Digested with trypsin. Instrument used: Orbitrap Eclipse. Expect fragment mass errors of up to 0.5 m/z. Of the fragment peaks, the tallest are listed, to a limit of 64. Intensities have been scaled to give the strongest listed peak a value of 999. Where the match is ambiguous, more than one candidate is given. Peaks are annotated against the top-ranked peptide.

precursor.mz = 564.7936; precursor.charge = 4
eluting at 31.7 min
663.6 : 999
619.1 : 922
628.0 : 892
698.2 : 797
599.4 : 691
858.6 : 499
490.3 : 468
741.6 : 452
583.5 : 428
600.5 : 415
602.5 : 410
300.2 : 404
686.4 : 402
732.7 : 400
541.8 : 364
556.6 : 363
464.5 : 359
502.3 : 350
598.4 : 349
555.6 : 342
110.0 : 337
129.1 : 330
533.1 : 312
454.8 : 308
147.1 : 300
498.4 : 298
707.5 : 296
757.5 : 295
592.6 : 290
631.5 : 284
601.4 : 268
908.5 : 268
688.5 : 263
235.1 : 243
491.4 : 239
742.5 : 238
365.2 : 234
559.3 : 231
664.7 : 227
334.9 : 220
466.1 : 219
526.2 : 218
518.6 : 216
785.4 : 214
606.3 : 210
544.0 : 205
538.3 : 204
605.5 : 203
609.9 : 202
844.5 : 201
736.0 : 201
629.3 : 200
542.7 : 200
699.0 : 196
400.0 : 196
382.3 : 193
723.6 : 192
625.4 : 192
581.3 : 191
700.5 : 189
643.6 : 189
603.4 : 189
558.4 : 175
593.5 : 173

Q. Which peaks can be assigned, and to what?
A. 147.1 [y1 +K]; 365.2 [y3 +FA]; 502.3 [y4 +H]; 599.4 [y5 +P]; 300.2 [y5^2]; 686.4 [y6 +S]; 757.5 [y7 +A]; 844.5 [y8 +S]; 631.5 [y13^2]; 490.3 [b4]; 700.5 [b6 +PL]; 858.6 [b8 +SA]; 498.4 [b9^2 +H]; 541.8 [b10^2 +S]; 592.6 [b11^2 +T]; 628.0 [b12^2 +A]; 663.6 [b13^2 +A]; 581.3 [y5-H2O]; 129.1 [a1 or y1-H2O]; 110.0 [imm H]

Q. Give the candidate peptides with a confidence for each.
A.
#1 RGYIPLSAHSTAASSASPHFAK | 0.99